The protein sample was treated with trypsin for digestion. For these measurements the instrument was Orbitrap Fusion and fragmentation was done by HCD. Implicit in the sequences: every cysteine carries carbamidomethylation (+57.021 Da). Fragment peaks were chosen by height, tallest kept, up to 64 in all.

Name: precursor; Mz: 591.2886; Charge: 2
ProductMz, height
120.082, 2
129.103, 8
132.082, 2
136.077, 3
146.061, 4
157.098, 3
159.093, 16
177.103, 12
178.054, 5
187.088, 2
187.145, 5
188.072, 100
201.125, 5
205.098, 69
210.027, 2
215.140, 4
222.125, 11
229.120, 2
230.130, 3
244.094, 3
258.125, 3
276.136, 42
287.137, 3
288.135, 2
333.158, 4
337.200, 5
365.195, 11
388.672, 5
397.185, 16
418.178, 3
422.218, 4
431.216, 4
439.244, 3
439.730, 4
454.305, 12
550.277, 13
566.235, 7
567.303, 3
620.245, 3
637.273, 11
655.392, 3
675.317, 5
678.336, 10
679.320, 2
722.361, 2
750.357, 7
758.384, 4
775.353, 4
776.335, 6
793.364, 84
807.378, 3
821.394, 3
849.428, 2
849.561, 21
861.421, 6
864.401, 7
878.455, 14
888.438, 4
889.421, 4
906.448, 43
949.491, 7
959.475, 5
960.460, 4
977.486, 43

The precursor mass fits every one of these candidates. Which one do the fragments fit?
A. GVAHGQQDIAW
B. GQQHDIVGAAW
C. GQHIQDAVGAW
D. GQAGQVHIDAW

Candidate A, GVAHGQQDIAW. Matched b and y ions: 11 for A, 6 for B, 8 for C and 5 for D.

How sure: 99%
Peaks accounted for: 793.364 b8+, 205.098 y1+, 906.448 b9+, 977.486 b10+, 276.136 y2+, 397.185 b8++, 159.093 immonium W, 878.455 a9+, 550.277 b6+, 365.195 b4+, 678.336 b7+, 129.103 a2+, 949.491 a10+, 776.335 b8-NH3+, 388.672 b8-NH3++, 201.125 internal DI-CO, 337.200 a4+, 959.475 b10-H2O+, 889.421 b9-NH3+, 888.438 b9-H2O+, 422.218 b5+, 960.460 b10-NH3+, 775.353 b8-H2O+, 258.125 y2-H2O+, 244.094 internal QD, 157.098 b2+, 229.120 internal DI, 187.088 y1-H2O+